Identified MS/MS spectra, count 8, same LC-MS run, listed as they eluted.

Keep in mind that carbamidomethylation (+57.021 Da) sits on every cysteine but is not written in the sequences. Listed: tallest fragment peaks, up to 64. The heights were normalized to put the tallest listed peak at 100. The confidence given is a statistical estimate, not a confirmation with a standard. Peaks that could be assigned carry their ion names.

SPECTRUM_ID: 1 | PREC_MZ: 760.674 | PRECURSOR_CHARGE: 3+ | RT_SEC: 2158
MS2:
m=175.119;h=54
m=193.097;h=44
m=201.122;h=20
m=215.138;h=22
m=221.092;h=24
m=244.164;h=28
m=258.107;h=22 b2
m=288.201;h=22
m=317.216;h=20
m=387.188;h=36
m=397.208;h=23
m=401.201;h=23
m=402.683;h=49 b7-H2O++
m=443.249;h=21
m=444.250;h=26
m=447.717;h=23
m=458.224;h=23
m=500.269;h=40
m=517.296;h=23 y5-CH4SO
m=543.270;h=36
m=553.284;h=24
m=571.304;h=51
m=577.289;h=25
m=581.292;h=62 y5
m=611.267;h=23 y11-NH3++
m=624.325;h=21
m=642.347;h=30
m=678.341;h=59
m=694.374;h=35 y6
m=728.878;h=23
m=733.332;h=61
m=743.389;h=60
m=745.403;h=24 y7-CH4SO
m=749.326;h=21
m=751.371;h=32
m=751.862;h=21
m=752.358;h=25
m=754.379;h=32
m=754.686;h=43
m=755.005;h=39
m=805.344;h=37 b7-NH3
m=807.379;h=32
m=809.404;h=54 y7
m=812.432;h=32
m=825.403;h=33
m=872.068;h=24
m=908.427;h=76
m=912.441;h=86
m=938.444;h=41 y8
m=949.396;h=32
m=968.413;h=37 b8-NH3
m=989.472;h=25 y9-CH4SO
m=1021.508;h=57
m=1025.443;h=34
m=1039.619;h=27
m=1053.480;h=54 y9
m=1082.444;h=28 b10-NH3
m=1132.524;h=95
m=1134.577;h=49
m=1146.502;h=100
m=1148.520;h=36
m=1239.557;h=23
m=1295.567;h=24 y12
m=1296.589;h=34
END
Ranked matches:
#1 QEAIEHNYGGQDEDISM(ox)TVK (0.90)

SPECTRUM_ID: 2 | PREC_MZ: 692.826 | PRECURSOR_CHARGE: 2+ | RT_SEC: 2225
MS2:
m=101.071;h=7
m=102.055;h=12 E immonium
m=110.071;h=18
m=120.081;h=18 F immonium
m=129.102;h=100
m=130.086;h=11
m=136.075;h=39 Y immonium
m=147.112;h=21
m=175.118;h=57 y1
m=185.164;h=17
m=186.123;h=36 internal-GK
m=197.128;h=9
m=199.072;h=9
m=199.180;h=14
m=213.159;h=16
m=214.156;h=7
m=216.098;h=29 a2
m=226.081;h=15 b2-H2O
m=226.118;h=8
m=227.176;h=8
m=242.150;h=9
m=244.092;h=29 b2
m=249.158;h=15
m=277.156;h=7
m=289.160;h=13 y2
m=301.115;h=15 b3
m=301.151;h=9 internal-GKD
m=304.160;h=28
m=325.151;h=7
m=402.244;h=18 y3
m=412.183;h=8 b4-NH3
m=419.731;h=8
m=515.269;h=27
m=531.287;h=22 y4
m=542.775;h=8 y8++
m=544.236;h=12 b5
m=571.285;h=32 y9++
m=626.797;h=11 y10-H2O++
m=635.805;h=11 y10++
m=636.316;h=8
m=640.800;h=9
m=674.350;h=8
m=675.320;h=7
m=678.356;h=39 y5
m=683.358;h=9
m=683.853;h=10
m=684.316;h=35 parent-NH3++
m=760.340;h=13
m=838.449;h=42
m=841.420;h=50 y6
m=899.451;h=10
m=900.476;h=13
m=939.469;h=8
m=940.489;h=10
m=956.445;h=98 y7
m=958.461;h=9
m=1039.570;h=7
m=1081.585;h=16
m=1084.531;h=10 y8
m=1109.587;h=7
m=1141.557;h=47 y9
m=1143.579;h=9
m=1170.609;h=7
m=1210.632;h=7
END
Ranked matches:
#1 NEGKDYFEINR (0.99)

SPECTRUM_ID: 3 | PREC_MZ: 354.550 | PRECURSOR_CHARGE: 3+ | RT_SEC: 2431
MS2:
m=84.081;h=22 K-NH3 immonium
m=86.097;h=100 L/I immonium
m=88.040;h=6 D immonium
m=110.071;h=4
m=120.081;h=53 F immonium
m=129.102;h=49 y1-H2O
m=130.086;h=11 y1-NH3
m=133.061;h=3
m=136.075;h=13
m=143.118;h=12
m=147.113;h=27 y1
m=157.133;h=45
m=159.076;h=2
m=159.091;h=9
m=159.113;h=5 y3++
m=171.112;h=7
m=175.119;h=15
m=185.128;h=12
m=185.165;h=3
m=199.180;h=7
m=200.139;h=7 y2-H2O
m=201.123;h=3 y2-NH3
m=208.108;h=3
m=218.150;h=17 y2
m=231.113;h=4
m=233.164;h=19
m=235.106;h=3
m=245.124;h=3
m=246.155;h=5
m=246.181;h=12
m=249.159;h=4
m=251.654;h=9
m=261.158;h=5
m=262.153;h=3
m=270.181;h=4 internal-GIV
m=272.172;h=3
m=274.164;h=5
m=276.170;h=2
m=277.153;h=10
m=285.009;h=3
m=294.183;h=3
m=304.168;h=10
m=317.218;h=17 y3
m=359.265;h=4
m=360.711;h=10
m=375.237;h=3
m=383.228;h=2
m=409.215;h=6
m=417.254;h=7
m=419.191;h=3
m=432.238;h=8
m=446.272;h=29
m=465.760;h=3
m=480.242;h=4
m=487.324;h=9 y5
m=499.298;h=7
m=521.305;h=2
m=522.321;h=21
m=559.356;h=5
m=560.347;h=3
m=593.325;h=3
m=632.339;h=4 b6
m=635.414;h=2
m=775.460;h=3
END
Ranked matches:
#1 LKDFAGIVAK (0.99)

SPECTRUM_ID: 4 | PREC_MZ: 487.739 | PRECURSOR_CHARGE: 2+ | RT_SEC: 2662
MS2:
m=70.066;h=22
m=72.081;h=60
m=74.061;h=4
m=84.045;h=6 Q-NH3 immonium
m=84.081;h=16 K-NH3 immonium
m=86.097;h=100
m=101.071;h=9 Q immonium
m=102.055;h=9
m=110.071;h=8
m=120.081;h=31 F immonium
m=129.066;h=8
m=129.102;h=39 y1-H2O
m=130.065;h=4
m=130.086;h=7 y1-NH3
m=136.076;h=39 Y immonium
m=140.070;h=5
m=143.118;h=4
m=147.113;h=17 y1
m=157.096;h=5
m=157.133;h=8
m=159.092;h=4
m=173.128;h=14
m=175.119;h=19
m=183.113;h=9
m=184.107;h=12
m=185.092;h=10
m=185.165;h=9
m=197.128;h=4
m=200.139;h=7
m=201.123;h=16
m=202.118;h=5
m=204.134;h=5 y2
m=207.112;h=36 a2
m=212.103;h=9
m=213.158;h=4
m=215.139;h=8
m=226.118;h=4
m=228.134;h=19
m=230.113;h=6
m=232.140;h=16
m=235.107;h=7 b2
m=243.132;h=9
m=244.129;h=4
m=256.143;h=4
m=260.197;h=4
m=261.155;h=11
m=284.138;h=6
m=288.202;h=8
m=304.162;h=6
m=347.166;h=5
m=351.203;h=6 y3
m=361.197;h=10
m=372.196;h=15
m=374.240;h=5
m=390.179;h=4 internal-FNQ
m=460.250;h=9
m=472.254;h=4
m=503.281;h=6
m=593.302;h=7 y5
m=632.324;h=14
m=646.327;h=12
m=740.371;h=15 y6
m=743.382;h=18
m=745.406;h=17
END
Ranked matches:
#1 AYFNQFGK (0.99)
Taxon: Nasonia vitripennis
Probable second peptide in the scan: QTPWLDGR/2 at m/z 486.75, with y1 = 175.119 | b2 = 230.113 | y2 = 232.140 | y3 = 347.166 | y4 = 460.250 | y5 = 646.327 | y6 = 743.382

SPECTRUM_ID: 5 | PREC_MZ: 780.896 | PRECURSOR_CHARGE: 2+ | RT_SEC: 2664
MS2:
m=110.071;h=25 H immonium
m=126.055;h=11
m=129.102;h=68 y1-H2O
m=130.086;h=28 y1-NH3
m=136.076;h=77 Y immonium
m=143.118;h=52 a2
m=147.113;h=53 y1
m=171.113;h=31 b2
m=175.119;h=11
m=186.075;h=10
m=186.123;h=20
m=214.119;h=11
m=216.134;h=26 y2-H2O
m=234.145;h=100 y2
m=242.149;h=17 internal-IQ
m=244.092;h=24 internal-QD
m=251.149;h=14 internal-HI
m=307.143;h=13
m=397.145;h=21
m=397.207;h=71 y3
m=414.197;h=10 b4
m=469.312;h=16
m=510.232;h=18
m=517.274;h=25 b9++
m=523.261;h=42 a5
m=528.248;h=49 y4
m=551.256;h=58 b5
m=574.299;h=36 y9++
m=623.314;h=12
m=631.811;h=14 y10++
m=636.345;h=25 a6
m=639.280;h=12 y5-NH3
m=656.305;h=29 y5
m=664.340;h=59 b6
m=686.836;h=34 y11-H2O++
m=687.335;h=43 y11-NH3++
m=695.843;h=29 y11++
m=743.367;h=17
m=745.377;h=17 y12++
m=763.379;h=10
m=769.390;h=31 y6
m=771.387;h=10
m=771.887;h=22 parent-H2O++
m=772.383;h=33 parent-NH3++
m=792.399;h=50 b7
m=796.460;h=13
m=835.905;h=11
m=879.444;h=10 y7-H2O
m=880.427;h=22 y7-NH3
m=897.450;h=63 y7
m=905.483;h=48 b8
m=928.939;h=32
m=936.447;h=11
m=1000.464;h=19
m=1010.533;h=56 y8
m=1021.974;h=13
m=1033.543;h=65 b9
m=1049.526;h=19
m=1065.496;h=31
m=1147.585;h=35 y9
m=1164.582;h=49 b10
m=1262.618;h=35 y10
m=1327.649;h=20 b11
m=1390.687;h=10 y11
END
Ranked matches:
#1 AVQDHIQLQMYSK (0.99)
Taxon: Nasonia vitripennis
Probable second peptide in the scan: DGSHILAETQSLCK/2 at m/z 779.88, with y2 = 307.143 | b4 = 397.145 | b5 = 510.232 | b6 = 623.314 | y8 = 936.447 | y9 = 1049.526

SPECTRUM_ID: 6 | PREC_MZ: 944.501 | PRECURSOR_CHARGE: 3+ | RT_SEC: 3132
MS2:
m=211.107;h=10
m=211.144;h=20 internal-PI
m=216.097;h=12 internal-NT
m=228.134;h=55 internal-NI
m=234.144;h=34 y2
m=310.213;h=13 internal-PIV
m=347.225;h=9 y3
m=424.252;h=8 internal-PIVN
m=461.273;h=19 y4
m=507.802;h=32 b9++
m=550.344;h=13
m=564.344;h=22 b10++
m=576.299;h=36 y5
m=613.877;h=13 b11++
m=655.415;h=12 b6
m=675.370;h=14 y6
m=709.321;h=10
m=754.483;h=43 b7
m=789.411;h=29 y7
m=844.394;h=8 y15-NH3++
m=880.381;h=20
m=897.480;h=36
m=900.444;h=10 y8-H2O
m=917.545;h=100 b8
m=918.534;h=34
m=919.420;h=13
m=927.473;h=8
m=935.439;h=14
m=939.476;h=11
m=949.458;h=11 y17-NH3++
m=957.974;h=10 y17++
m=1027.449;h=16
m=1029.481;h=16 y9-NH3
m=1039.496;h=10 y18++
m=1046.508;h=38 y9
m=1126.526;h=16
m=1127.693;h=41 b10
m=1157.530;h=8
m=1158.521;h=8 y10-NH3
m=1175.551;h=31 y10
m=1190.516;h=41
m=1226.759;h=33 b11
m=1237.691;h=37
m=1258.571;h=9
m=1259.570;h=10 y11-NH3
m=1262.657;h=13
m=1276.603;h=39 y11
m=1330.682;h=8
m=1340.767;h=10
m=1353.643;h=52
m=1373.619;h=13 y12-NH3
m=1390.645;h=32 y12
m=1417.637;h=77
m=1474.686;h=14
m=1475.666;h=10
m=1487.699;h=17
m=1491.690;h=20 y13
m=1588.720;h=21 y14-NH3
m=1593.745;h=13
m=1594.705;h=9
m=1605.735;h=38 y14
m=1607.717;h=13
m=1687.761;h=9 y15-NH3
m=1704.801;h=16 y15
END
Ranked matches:
#1 KLKADVVYPIVNTNTEQENVDNISK (0.99)

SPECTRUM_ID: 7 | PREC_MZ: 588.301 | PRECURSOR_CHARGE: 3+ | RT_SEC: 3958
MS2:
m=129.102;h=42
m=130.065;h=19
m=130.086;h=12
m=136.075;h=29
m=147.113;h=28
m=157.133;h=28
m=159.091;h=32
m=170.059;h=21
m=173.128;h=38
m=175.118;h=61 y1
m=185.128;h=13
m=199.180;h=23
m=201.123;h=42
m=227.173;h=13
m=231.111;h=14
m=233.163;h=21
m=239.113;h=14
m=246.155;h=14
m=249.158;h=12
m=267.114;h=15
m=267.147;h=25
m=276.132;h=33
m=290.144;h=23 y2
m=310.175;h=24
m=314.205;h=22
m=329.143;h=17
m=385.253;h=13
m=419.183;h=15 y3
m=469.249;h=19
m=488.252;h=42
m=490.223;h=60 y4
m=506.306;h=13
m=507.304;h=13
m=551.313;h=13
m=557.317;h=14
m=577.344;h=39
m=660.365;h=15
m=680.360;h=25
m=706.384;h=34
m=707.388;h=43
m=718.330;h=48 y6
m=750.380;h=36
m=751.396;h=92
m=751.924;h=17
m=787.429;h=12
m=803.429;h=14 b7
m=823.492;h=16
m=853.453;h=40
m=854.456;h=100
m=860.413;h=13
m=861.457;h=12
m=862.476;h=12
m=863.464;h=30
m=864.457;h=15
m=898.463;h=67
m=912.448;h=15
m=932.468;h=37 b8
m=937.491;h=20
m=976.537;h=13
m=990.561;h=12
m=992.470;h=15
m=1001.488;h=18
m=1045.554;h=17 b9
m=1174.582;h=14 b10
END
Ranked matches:
#1 KLAFVEDELEVAEDR (0.99)
Taxon: Nasonia vitripennis
Probable second peptide in the scan: SIIIYVPM(ox)PK/2 at m/z 588.84, with y1 = 147.113 | b2 = 201.123 | b3 = 314.205 | y4 = 488.252 | y6 = 750.380 | y7 = 863.464

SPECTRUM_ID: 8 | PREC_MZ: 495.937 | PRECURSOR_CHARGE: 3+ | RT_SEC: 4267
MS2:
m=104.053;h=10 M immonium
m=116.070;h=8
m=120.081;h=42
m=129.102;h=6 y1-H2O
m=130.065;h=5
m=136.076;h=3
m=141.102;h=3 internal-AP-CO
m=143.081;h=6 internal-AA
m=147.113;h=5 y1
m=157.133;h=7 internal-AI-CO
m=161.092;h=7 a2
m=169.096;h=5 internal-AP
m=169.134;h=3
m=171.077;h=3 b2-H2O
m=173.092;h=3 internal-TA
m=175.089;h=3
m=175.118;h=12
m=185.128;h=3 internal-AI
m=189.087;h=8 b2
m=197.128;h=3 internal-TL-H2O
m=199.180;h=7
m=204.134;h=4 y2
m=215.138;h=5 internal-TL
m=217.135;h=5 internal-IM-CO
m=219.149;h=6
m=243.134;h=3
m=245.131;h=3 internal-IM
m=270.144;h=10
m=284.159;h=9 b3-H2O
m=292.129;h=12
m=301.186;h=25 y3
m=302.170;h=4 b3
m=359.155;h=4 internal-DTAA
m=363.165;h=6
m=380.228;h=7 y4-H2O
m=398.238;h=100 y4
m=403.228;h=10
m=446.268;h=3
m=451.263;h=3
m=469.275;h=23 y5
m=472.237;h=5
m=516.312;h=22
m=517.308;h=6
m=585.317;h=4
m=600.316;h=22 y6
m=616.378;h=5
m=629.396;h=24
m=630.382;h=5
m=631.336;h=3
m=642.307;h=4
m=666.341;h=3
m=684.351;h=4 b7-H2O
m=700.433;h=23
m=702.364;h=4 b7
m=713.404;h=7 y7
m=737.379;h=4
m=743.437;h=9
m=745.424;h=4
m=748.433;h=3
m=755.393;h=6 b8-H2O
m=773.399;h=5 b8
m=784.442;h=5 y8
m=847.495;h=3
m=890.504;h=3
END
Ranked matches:
#1 STLIDTAAIMAPPGK (0.99)

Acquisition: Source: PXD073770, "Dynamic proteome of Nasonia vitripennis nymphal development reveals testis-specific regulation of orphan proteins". Sample origin: Nasonia vitripennis. Digestion of the proteins employed trypsin. The spectra were recorded on Q Exactive HF.